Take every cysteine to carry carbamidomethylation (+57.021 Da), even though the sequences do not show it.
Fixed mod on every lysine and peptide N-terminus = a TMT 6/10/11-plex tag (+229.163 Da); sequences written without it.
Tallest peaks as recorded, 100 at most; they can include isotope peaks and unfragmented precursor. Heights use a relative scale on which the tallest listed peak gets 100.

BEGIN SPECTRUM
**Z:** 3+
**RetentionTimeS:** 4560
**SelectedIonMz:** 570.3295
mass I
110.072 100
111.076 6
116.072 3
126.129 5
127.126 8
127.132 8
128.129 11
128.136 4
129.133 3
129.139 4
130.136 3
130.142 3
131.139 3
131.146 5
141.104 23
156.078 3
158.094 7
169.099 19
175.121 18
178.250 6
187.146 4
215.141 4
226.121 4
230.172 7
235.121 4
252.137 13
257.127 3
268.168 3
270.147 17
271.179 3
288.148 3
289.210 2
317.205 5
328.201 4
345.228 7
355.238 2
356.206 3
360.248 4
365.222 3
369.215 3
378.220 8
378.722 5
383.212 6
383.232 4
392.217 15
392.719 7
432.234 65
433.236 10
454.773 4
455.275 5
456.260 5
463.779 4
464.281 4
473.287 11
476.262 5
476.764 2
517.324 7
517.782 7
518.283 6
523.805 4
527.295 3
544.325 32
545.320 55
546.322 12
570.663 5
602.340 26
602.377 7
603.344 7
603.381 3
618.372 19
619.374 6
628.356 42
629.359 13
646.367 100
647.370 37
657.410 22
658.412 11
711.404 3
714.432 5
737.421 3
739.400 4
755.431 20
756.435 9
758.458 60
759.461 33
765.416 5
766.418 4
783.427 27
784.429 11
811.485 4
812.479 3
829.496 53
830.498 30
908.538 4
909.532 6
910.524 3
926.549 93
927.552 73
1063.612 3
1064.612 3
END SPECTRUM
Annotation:
| m/z | ion |
|---|---|
| 175.121 | y1 +R |
| 345.228 | y3 +GL |
| 473.287 | y4 +Q |
| 544.325 | y5 +A |
| 657.410 | y6 +L |
| 758.458 | y7 +T |
| 829.496 | y8 +A |
| 926.549 | y9 +P |
| 463.779 | y9++ |
| 1063.612 | y10 +H |
| 317.205 | b1 +S |
| 432.234 | b2 +D |
| 545.320 | b3 +L |
| 646.367 | b4 +T |
| 783.427 | b5 +H |
| 392.217 | b5++ |
| 476.262 | b7++ +PA |
| 158.094 | y1-NH3 |
| 271.179 | y2-NH3 |
| 328.201 | y3-NH3 |
| 455.275 | y4-H2O |
| 456.260 | y4-NH3 |
| 527.295 | y5-NH3 |
| 811.485 | y8-H2O |
| 908.538 | y9-H2O |
| 909.532 | y9-NH3 |
| 454.773 | y9-H2O++ |
| 628.356 | b4-H2O |
| 765.416 | b5-H2O |
| 383.212 | b5-H2O++ |
| 517.782 | b8-H2O++ |
| 289.210 | a1 |
| 517.324 | a3 |
| 618.372 | a4 |
| 755.431 | a5 |
| 141.104 | int(PA-CO) |
| 169.099 | int(PA) |
| 187.146 | int(LT-CO) |
| 215.141 | int(LT) |
| 235.121 | int(HP) |
| 252.137 | int(PAT-H2O) |
| 257.127 | int(AQG) |
| 270.147 | int(PAT) |
| 383.232 | int(PATL) |
| 110.072 | immonium H |
| 230.172 | tag ion |
| 126.129 | reporter ion |
| 127.126 | reporter ion |
| 127.132 | reporter ion |
| 128.129 | reporter ion |
| 128.136 | reporter ion |
| 129.133 | reporter ion |
| 129.139 | reporter ion |
| 130.136 | reporter ion |
| 130.142 | reporter ion |
| 131.139 | reporter ion |
| 131.146 | reporter ion |
| 111.076 | immonium H iso1 |
| 392.719 | b5++ iso1 |
| 433.236 | b2 iso1 |
| 464.281 | y9++ iso1 |
| 476.764 | b7++ iso1 |
| 518.283 | b8-H2O++ iso1 |
| 546.322 | b3 iso1 |
| 619.374 | a4 iso1 |
| 629.359 | b4-H2O iso1 |
| 647.370 | b4 iso1 |
| 658.412 | y6 iso1 |
| 756.435 | a5 iso1 |
| 759.461 | y7 iso1 |
| 766.418 | b5-H2O iso1 |
| 784.429 | b5 iso1 |
| 830.498 | y8 iso1 |
| 927.552 | y9 iso1 |
| 1064.612 | y10 iso1 |
Assignment: SDLTHPATLAQGLR
How sure: 99%
Mods: only the fixed ones | Formula: C71[13C]4H126N21[15N]O23 | Calculated mass: 1707.9471 Da | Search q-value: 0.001 | Source protein: Extracellular ligand-binding receptor (Dhaf_0110, B8FZ96) | Protein positions: 327-340 | Protein's organism: Desulfitobacterium hafniense | Stretches of unproven order: G12-L13

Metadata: The sample was sourced from Desulfitobacterium hafniense DCB-2. Conditions of this sample: strain: DCB-2; material: cells; extract: OFF-Gel peptide fraction; fraction: 10. Protein cleavage by trypsin. Tandem mass spectra were obtained on Orbitrap Fusion Lumos by means of HCD fragmentation.